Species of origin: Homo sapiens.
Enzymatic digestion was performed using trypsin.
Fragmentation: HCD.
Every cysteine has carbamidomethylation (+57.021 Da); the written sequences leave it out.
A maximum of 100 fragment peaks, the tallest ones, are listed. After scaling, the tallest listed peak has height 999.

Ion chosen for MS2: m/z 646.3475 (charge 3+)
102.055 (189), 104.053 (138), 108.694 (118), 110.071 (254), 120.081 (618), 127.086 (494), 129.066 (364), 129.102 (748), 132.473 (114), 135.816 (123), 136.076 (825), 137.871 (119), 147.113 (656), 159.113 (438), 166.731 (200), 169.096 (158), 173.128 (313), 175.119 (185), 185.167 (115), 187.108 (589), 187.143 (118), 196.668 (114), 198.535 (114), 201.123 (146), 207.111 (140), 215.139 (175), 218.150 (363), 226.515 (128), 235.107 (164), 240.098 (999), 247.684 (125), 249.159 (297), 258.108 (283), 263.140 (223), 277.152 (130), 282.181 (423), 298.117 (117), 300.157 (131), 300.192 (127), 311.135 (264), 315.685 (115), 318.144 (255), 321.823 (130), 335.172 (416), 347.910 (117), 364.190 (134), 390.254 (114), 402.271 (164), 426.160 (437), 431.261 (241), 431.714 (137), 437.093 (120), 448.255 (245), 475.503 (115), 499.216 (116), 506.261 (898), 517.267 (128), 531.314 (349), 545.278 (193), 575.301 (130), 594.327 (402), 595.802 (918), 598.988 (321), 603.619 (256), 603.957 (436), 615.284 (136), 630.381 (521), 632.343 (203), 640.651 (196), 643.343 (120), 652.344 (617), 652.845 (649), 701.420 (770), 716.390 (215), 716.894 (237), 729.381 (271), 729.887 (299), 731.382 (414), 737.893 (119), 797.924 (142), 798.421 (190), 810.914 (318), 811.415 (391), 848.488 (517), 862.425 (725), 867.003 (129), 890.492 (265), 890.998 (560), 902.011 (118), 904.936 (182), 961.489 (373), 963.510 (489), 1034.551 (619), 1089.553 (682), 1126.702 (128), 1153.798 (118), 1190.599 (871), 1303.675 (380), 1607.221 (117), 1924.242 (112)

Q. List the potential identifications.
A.
- (+43.01)-VSIYKLTGAVMHYGNLK (confidence 0.85)
- VSIYK(+43.01)LTGAVMHYGNLK (confidence 0.10)

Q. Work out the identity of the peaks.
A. 104.053: imm(M), 110.071: imm(H), 129.102: y1-H2O, 136.076: imm(Y), 147.113: y1, 431.261: y4, 431.714: y7++, 506.261: b4, 545.278: y10++, 594.327: y5, 595.802: y11++, 598.988: y16+++, 643.343: y12-H2O++, 652.344: y12++, 652.845: y12++ iso1, 716.390: y13++, 716.894: y13++ iso1, 731.382: y6, 797.924: y14++, 798.421: y14++ iso1, 848.488: b7, 862.425: y7, 961.489: y8, 1089.553: y10, 1190.599: y11, 1303.675: y12